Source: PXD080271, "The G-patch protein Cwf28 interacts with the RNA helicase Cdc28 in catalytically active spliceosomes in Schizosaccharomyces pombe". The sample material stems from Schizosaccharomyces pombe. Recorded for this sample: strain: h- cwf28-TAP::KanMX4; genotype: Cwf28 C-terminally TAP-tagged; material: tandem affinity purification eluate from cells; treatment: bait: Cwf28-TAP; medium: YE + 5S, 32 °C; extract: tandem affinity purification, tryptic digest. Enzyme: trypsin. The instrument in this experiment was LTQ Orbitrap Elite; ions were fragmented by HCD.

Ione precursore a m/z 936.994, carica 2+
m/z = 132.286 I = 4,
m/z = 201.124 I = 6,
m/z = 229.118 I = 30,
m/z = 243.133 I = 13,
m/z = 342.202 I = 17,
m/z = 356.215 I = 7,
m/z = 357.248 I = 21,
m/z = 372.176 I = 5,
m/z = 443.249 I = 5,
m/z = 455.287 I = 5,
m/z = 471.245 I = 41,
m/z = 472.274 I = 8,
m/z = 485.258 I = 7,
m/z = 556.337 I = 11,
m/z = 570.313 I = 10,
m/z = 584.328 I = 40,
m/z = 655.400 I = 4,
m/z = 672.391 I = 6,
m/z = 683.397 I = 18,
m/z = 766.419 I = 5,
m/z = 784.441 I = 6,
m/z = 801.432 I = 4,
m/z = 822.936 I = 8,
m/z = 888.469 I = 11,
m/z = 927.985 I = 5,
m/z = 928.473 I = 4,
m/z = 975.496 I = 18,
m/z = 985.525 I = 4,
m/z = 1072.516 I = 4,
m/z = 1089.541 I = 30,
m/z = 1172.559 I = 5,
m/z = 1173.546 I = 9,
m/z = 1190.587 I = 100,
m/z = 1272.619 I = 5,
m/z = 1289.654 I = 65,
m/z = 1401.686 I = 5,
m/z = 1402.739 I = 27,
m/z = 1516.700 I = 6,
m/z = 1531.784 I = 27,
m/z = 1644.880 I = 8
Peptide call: VEIELVTNSSESLDPIK
How sure: near certain
Other possibilities: n/a
Elemental formula: C81H137N19O31 | Explained intensity: 93% | From protein: Pre-mRNA-splicing factor ATP-dependent RNA helicase-like protein cdc28 (cdc28, Q10752)
Peak annotations: 201.124 a2 | 229.118 b2 | 243.133 int EI | 342.202 b3 | 356.215 int IEL | 357.248 y3 | 372.176 int EIE | 443.249 a4 | 455.287 int IELV | 471.245 b4 | 472.274 y4 | 485.258 int EIEL | 556.337 a5 | 584.328 b5 | 655.400 a6 | 672.391 y6 | 683.397 b6 | 784.441 b7 | 801.432 y7 | 822.936 y15^2 | 888.469 y8 | 927.985 precursor-H2O^2 | 928.473 precursor-NH3^2 | 975.496 y9 | 985.525 b9 | 1072.516 y10-NH3 | 1089.541 y10 | 1190.587 y11 | 1272.619 y12-NH3 | 1289.654 y12 | 1402.739 y13 | 1531.784 y14 | 1644.880 y15